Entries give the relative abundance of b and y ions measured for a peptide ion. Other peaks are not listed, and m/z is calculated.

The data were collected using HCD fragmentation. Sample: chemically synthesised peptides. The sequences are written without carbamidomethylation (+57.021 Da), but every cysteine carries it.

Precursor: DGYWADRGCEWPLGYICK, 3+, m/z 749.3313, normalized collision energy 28
147.113 (rel. 6) (y_1)
173.056 (rel. 2) (b_2)
307.143 (rel. 16) (y_2)
336.119 (rel. 18) (b_3)
420.228 (rel. 8) (y_3)
425.728 (rel. 41) (y_7^2)
518.768 (rel. 7) (y_8^2)
522.198 (rel. 6) (b_4)
583.289 (rel. 6) (y_9^2)
583.291 (rel. 6) (y_4)
605.733 (rel. 3) (b_10^2)
640.312 (rel. 30) (y_5)
698.772 (rel. 10) (b_11^2)
747.299 (rel. 5) (b_12^2)
753.396 (rel. 15) (y_6)
769.866 (rel. 5) (y_12^2)
827.379 (rel. 11) (y_13^2)
850.449 (rel. 100) (y_7)
862.898 (rel. 47) (y_14^2)
864.363 (rel. 1) (b_7)
955.937 (rel. 60) (y_15^2)
1036.528 (rel. 8) (y_8)
1081.416 (rel. 4) (b_9)
1165.571 (rel. 1) (y_9)
1210.458 (rel. 38) (b_10)
1396.537 (rel. 14) (b_11)

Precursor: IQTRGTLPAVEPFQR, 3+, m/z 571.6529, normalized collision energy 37
175.119 (rel. 13) (y_1)
242.150 (rel. 3) (b_2)
274.153 (rel. 11) (y_4^2)
303.178 (rel. 7) (y_2)
329.188 (rel. 1) (b_6^2)
343.198 (rel. 1) (b_3)
385.730 (rel. 2) (b_7^2)
434.256 (rel. 4) (b_8^2)
450.246 (rel. 11) (y_3)
469.775 (rel. 2) (b_9^2)
472.253 (rel. 4) (y_8^2)
499.299 (rel. 3) (b_4)
547.299 (rel. 100) (y_4)
556.320 (rel. 1) (b_5)
657.368 (rel. 20) (b_6)
676.341 (rel. 30) (y_5)
736.404 (rel. 7) (y_13^2)
770.452 (rel. 45) (b_7)
775.410 (rel. 28) (y_6)
800.434 (rel. 4) (y_14^2)
846.447 (rel. 21) (y_7)
867.505 (rel. 1) (b_8)
938.542 (rel. 34) (b_9)
943.500 (rel. 16) (y_8)
1037.610 (rel. 5) (b_10)
1166.653 (rel. 3) (b_11)

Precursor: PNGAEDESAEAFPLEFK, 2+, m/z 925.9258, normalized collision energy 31
147.113 (rel. 11) (y_1)
212.103 (rel. 25) (b_2)
269.124 (rel. 24) (b_3)
294.181 (rel. 36) (y_2)
423.224 (rel. 16) (y_3)
469.204 (rel. 14) (b_5)
536.308 (rel. 6) (y_4)
584.231 (rel. 18) (b_6)
633.361 (rel. 100) (y_5)
713.274 (rel. 7) (b_7)
780.429 (rel. 24) (y_6)
800.306 (rel. 4) (b_8)
851.466 (rel. 15) (y_7)
980.509 (rel. 14) (y_8)
1000.385 (rel. 6) (b_10)
1051.546 (rel. 13) (y_9)
1071.422 (rel. 14) (b_11)
1138.578 (rel. 19) (y_10)
1218.491 (rel. 12) (b_12)
1267.620 (rel. 11) (y_11)
1382.647 (rel. 10) (y_12)
1511.690 (rel. 8) (y_13)
1639.749 (rel. 5) (y_15)

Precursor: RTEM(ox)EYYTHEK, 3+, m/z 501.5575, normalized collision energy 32
147.113 (rel. 9) (y_1)
207.111 (rel. 4) (y_3^2)
257.635 (rel. 5) (y_4^2)
267.621 (rel. 16) (b_4^2)
276.155 (rel. 13) (y_2)
332.142 (rel. 11) (b_5^2)
339.166 (rel. 10) (y_5^2)
387.199 (rel. 48) (b_3)
413.214 (rel. 37) (y_3)
420.698 (rel. 7) (y_6^2)
514.262 (rel. 47) (y_4)
534.234 (rel. 46) (b_4)
614.259 (rel. 2) (b_9^2)
663.277 (rel. 100) (b_5)
677.325 (rel. 83) (y_5)
678.780 (rel. 3) (b_10^2)
826.340 (rel. 21) (b_6)
840.389 (rel. 23) (y_6)
969.431 (rel. 6) (y_7)
989.403 (rel. 3) (b_7)
1090.451 (rel. 4) (b_8)

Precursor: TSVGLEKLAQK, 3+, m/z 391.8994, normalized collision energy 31
147.113 (rel. 38) (y_1)
189.087 (rel. 32) (b_2)
275.171 (rel. 8) (y_2)
345.177 (rel. 3) (b_4)
346.208 (rel. 19) (y_3)
358.719 (rel. 5) (y_6^2)
415.261 (rel. 16) (y_7^2)
443.771 (rel. 100) (y_8^2)
458.261 (rel. 3) (b_5)
459.293 (rel. 28) (y_4)
493.306 (rel. 50) (y_9^2)
536.822 (rel. 39) (y_10^2)
587.388 (rel. 21) (y_5)
716.430 (rel. 33) (y_6)
829.514 (rel. 9) (y_7)
886.536 (rel. 46) (y_8)

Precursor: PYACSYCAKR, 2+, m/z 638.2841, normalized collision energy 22
175.119 (rel. 34) (y_1)
261.123 (rel. 54) (b_2)
332.160 (rel. 35) (b_3)
508.226 (rel. 57) (y_8^2)
589.758 (rel. 54) (y_9^2)
784.377 (rel. 20) (y_6)
944.408 (rel. 45) (y_7)
1015.445 (rel. 100) (y_8)
1101.449 (rel. 13) (b_9)

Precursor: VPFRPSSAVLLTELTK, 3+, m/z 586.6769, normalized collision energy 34
147.113 (rel. 15) (y_1)
197.128 (rel. 10) (b_2)
248.160 (rel. 35) (y_2)
296.171 (rel. 1) (y_5^2)
352.713 (rel. 3) (y_6^2)
361.245 (rel. 23) (y_3)
386.211 (rel. 2) (b_7^2)
409.255 (rel. 2) (y_7^2)
421.730 (rel. 36) (b_8^2)
471.264 (rel. 9) (b_9^2)
490.287 (rel. 17) (y_4)
500.298 (rel. 5) (b_4)
527.806 (rel. 3) (b_10^2)
591.335 (rel. 81) (y_5)
684.383 (rel. 2) (b_6)
699.393 (rel. 1) (b_13^2)
704.419 (rel. 89) (y_6)
707.917 (rel. 3) (y_13^2)
771.415 (rel. 9) (b_7)
781.451 (rel. 28) (y_14^2)
817.503 (rel. 67) (y_7)
829.977 (rel. 69) (y_15^2)
842.452 (rel. 100) (b_8)
916.571 (rel. 10) (y_8)
941.520 (rel. 47) (b_9)
987.608 (rel. 2) (y_9)
1054.604 (rel. 13) (b_10)
1074.641 (rel. 1) (y_10)
1167.688 (rel. 1) (b_11)
1258.725 (rel. 3) (y_12)
1397.779 (rel. 1) (b_13)

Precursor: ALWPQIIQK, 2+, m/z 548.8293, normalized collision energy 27
147.113 (rel. 3) (y_1)
185.128 (rel. 11) (b_2)
275.171 (rel. 3) (y_2)
315.203 (rel. 1) (y_5^2)
363.729 (rel. 13) (y_6^2)
371.208 (rel. 9) (b_3)
388.255 (rel. 4) (y_3)
456.769 (rel. 52) (y_7^2)
468.261 (rel. 1) (b_4)
501.340 (rel. 3) (y_4)
513.311 (rel. 1) (y_8^2)
596.319 (rel. 1) (b_5)
629.398 (rel. 4) (y_5)
726.451 (rel. 100) (y_6)
822.487 (rel. 1) (b_7)
912.530 (rel. 18) (y_7)
950.546 (rel. 1) (b_8)
1025.614 (rel. 1) (y_8)

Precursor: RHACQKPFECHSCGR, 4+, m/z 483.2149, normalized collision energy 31
175.119 (rel. 3) (y_1)
232.140 (rel. 3) (y_2)
263.121 (rel. 6) (b_4^2)
294.167 (rel. 9) (b_2)
308.635 (rel. 4) (y_5^2)
365.204 (rel. 17) (b_3)
383.824 (rel. 18) (y_9^3)
388.650 (rel. 14) (y_6^2)
391.198 (rel. 11) (b_6^2)
392.171 (rel. 11) (y_3)
438.866 (rel. 3) (b_10^3)
439.724 (rel. 2) (b_7^2)
453.171 (rel. 5) (y_7^2)
479.203 (rel. 71) (y_4)
484.552 (rel. 3) (b_11^3)
513.563 (rel. 2) (b_12^3)
525.235 (rel. 16) (b_4)
526.705 (rel. 19) (y_8^2)
575.232 (rel. 100) (y_9^2)
577.780 (rel. 9) (b_9^2)
591.917 (rel. 3) (y_14^3)
616.262 (rel. 13) (y_5)
639.279 (rel. 7) (y_10^2)
653.294 (rel. 34) (b_5)
657.795 (rel. 10) (b_10^2)
726.325 (rel. 3) (b_11^2)
776.293 (rel. 14) (y_6)
781.389 (rel. 9) (b_6)
905.335 (rel. 11) (y_7)
1052.404 (rel. 4) (y_8)
1149.456 (rel. 3) (y_9)

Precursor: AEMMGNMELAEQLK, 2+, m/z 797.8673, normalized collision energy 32
147.113 (rel. 11) (y_1)
201.087 (rel. 100) (b_2)
260.197 (rel. 11) (y_2)
332.127 (rel. 47) (b_3)
388.255 (rel. 17) (y_3)
415.735 (rel. 1) (y_7^2)
463.168 (rel. 1) (b_4)
517.298 (rel. 25) (y_4)
520.189 (rel. 2) (b_5)
588.335 (rel. 37) (y_5)
632.307 (rel. 1) (y_11^2)
634.232 (rel. 2) (b_6)
697.827 (rel. 1) (y_12^2)
701.419 (rel. 31) (y_6)
765.273 (rel. 2) (b_7)
830.462 (rel. 33) (y_7)
961.502 (rel. 25) (y_8)
1007.399 (rel. 1) (b_9)
1075.545 (rel. 15) (y_9)
1078.437 (rel. 1) (b_10)
1132.567 (rel. 66) (y_10)
1263.607 (rel. 25) (y_11)
1394.648 (rel. 9) (y_12)

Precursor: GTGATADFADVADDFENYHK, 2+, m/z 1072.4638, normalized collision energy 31
147.113 (rel. 7) (y_1)
159.076 (rel. 12) (b_2)
216.098 (rel. 21) (b_3)
284.172 (rel. 58) (y_2)
287.135 (rel. 25) (b_4)
388.183 (rel. 24) (b_5)
447.235 (rel. 23) (y_3)
459.220 (rel. 13) (b_6)
561.278 (rel. 56) (y_4)
574.247 (rel. 23) (b_7)
619.278 (rel. 7) (y_10^2)
690.321 (rel. 27) (y_5)
721.315 (rel. 15) (b_8)
792.352 (rel. 6) (b_9)
837.389 (rel. 55) (y_6)
907.379 (rel. 9) (b_10)
952.416 (rel. 45) (y_7)
1067.443 (rel. 43) (y_8)
1138.480 (rel. 100) (y_9)
1237.548 (rel. 51) (y_10)
1352.575 (rel. 57) (y_11)
1423.612 (rel. 68) (y_12)
1570.681 (rel. 42) (y_13)
1685.708 (rel. 33) (y_14)
1756.745 (rel. 21) (y_15)
1857.793 (rel. 7) (y_16)

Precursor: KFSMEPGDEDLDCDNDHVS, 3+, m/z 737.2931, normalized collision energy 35
106.050 (rel. 14) (y_1)
205.118 (rel. 8) (y_2)
276.171 (rel. 17) (b_2)
342.177 (rel. 46) (y_3)
363.203 (rel. 11) (b_3)
423.656 (rel. 6) (y_7^2)
457.204 (rel. 11) (y_4)
494.243 (rel. 16) (b_4)
571.247 (rel. 19) (y_5)
623.286 (rel. 100) (b_5)
686.274 (rel. 29) (y_6)
777.360 (rel. 10) (b_7)
846.305 (rel. 34) (y_7)
892.387 (rel. 39) (b_8)
961.332 (rel. 62) (y_8)
1021.430 (rel. 10) (b_9)
1074.416 (rel. 14) (y_9)
1136.456 (rel. 63) (b_10)

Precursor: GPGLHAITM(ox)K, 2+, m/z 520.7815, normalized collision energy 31
147.113 (rel. 43) (y_1)
155.081 (rel. 26) (b_2)
212.103 (rel. 60) (b_3)
290.162 (rel. 1) (y_5^2)
294.148 (rel. 24) (y_2)
325.187 (rel. 24) (b_4)
358.692 (rel. 35) (y_6^2)
374.211 (rel. 4) (b_8^2)
395.196 (rel. 41) (y_3)
415.234 (rel. 11) (y_7^2)
443.744 (rel. 21) (y_8^2)
447.729 (rel. 6) (b_9^2)
462.246 (rel. 51) (b_5)
492.271 (rel. 43) (y_9^2)
508.280 (rel. 27) (y_4)
533.283 (rel. 32) (b_6)
579.317 (rel. 56) (y_5)
646.367 (rel. 43) (b_7)
716.376 (rel. 100) (y_6)
747.415 (rel. 32) (b_8)
829.460 (rel. 8) (y_7)
886.482 (rel. 31) (y_8)
894.450 (rel. 19) (b_9)